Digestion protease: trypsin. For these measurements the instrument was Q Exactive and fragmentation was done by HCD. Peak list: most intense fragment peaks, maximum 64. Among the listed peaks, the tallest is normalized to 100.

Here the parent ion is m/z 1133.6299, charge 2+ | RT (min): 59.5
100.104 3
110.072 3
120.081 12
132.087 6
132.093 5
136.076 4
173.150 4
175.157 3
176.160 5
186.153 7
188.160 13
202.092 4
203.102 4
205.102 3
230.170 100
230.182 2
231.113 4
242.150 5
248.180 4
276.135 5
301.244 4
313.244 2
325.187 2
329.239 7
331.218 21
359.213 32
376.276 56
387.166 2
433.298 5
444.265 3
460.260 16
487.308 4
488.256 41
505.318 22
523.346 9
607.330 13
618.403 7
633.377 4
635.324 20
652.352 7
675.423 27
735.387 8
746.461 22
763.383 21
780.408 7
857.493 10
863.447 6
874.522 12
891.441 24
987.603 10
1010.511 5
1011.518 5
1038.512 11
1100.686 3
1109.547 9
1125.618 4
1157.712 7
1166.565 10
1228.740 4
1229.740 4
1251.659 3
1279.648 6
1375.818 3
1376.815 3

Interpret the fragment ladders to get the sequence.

The precursor sits at m/z 1133.6299 with charge 2+, so the neutral mass is 2265.245 Da.

From a start of water plus a proton (19.018), the y ions read from the C-terminal end:
y1 376.276: +357.258 = K(+229.16)
y2 505.318: +129.042 = E
y3 618.403: +113.085 = L/I
y4 675.423: +57.020 = G
y5 746.461: +71.038 = A
y6 874.522: +128.061 = Q
y7 987.603: +113.081 = L/I
y8 1100.686: +113.083 = L/I
y9 1157.712: +57.026 = G
y10 1228.740: +71.028 = A
y11 1375.818: +147.078 = F
Last y ion to MH+: 890.43 = residues not identified by this step

b ladder as read from the N-terminus, with a proton (1.007) as the base:
b1 359.213: +358.206 = E with the terminal +229.16
b2 488.256: +129.043 = E
b3 635.324: +147.068 = F
b4 763.383: +128.059 = Q
b5 891.441: +128.058 = Q
b6 1038.512: +147.071 = F
b7 1109.547: +71.035 = A
b8 1166.565: +57.018 = G
b9 1279.648: +113.083 = L/I

The spectrum matches [TMT6plex]-EEFQQFAGLLQAGIEK[TMT6plex], whose calculated mass is 2265.241 Da. The mass differences alone cannot distinguish L from I.

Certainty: 99%
Ion assignments:
immonium F	120.081
whole tag	230.170
int. LQ	242.150
int. FQ	276.135
a(1)	331.218
b(1)	359.213
y(1)	376.276
a(2)	460.260
y(2)-H2O	487.308
b(2)	488.256
y(2)	505.318
a(3)	607.330
y(3)	618.403
b(3)	635.324
y(4)	675.423
a(4)	735.387
y(5)	746.461
b(4)	763.383
y(6)-NH3	857.493
a(5)	863.447
y(6)	874.522
b(5)	891.441
y(7)	987.603
a(6)	1010.511
a(6) iso1	1011.518
b(6)	1038.512
y(8)	1100.686
b(7)	1109.547
y(9)	1157.712
b(8)	1166.565
y(10)	1228.740
y(10) iso1	1229.740
a(9)	1251.659
b(9)	1279.648
y(11)	1375.818
y(11) iso1	1376.815